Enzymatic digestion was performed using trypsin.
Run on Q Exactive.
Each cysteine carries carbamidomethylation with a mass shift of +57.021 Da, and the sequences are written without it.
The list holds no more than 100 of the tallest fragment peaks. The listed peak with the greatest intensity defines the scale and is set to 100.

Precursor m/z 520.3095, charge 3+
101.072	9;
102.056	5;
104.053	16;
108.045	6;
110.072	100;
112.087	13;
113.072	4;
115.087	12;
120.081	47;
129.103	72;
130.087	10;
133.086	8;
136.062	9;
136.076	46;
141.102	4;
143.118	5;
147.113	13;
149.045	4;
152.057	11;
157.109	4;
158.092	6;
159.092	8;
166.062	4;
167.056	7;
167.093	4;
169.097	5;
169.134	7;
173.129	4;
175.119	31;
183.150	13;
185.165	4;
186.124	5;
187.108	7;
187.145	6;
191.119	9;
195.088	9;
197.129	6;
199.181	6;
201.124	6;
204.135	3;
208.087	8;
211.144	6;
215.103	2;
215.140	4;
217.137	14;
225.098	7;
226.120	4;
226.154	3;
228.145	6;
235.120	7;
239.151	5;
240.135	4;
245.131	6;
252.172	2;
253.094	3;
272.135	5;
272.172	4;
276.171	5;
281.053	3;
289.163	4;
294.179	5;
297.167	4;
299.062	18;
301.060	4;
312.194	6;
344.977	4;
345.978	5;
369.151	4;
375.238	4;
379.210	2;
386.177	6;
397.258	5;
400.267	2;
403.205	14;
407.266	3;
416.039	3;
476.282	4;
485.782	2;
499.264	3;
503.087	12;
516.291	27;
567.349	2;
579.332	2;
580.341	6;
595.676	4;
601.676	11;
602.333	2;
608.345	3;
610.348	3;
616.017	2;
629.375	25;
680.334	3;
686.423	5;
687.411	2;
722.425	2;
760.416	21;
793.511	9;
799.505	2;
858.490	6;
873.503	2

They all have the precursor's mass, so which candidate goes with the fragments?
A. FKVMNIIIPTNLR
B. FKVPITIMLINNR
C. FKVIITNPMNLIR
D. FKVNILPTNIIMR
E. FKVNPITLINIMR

The answer is B, FKVPITIMLINNR.

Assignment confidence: 0.99
Annotated peaks:
| m/z | ion |
|---|---|
| 120.081 | imm(F) |
| 175.119 | y1 |
| 516.291 | y4 |
| 629.375 | y5 |
| 760.416 | y6 |
| 104.053 | imm(M) |
| 403.205 | y3 |
| 112.087 | imm(R-NH3) |
| 158.092 | y1-NH3 |
| 312.194 | internal PIT |
| 386.177 | y3-NH3 |
| 276.171 | b2 |
| 686.423 | b6 |
| 294.179 | internal PIT-H2O |
| 272.135 | y2-NH3 |
| 289.163 | y2 |
| 375.238 | b3 |
| 157.109 | y1-H2O |
| 499.264 | y4-NH3 |
| 799.505 | b7 |
| 873.503 | y7 |